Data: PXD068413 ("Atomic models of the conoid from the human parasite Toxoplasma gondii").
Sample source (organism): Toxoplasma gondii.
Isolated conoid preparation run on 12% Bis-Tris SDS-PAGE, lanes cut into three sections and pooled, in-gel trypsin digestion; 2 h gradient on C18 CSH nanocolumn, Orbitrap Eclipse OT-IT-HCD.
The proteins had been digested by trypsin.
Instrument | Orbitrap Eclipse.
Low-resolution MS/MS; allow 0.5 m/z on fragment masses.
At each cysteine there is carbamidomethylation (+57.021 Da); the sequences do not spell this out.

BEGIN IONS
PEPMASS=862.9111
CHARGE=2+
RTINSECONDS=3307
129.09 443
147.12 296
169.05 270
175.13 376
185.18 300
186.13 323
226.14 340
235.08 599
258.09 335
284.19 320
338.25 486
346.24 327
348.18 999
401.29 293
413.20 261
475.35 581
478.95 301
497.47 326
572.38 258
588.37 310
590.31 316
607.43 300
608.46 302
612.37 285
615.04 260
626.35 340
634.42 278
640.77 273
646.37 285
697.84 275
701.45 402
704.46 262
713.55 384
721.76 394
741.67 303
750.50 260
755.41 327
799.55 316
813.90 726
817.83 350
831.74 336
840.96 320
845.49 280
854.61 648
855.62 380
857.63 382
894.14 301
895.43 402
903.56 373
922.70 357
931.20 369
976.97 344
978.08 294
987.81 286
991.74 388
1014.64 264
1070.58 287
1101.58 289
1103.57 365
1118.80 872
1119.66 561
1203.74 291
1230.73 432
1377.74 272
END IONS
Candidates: {"M[+15.9949]SLMQSQSDLLEAQK": "98%"}
Calculated mass: 1723.8121 Da
Precursor mass error: -2.6 ppm
Intensity explained: 30%
Cleavages seen: 9 of 14
Source protein: PH domain-containing protein (TGME49_202120, S8GEJ5)
Position in protein: 487-501
Organism: Toxoplasma gondii
Neutral mass: 1723.808 Da
Order not shown by the fragments: M1-S2, M4-Q5, S6-Q7, S8-D9, A13-Q14
Peak annotations: 147.12: y1, 346.24: y3, 475.35: y4, 588.37: y5, 701.45: y6, 903.56: y8, 1118.80: y10, 1377.74: y12, 235.08: b2, 348.18: b3, 607.43: b5, 1014.64: y9-17, 1101.58: y10-17, 615.04: y11-18^2, 590.31: b5-17, 1119.66: y10+i